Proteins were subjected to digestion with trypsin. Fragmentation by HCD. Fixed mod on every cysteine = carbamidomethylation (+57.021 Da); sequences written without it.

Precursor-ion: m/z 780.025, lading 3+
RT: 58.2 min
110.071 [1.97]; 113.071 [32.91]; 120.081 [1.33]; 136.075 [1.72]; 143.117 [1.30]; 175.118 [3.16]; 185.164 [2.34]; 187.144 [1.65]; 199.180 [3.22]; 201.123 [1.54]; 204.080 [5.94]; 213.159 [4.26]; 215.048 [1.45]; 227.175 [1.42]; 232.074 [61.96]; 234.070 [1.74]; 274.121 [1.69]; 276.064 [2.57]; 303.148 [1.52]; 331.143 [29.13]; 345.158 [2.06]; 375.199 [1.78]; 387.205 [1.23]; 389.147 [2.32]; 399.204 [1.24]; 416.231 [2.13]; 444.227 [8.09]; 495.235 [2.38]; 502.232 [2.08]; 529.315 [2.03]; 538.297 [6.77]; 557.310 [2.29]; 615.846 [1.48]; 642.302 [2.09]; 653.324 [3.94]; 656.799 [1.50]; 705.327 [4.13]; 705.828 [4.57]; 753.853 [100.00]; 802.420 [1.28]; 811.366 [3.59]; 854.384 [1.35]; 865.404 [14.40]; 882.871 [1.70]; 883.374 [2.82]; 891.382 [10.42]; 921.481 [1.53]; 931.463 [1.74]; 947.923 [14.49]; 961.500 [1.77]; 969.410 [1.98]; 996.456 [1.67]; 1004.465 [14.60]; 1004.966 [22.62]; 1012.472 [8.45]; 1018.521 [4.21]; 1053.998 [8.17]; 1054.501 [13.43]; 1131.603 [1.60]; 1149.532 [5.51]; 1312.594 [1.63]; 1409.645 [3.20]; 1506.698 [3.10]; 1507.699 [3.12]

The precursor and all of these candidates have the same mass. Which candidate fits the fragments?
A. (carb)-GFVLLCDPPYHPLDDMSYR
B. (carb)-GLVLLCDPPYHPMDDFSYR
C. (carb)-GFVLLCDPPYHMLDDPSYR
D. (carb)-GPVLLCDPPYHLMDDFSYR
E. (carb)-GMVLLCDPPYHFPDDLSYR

E: (carb)-GMVLLCDPPYHFPDDLSYR.

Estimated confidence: 0.99
Peak labels:
753.853: y12^2
232.074: b2
331.143: b3
1004.966: y16^2+i
1004.465: y16^2
947.923: y15^2
865.404: y7
1054.501: y17^2+i
891.382: y14^2
1012.472: y8
1053.998: y17^2
444.227: b4
538.297: y4
204.080: a2
1149.532: y9
705.828: y11^2+i
213.159: int(VL)
705.327: y11^2
653.324: y5
811.366: y13^2
199.180: int(LL-CO)
1409.645: y11
175.118: y1
1507.699: y12+i
1506.698: y12
883.374: y14-NH3^2+i
276.064: int(CD)
495.235: int(PPYH)
185.164: int(VL-CO)
389.147: int(LCD)
557.310: b5
416.231: a4
642.302: int(PPYHF)
502.232: int(LLCD)
529.315: a5
110.071: imm(H)
136.075: imm(Y)
882.871: y14-NH3^2
274.121: int(LC)
1312.594: y10
201.123: int(LS)
303.148: a3
656.799: y10^2
227.175: int(LL)
120.081: imm(F)
387.205: int(LLC)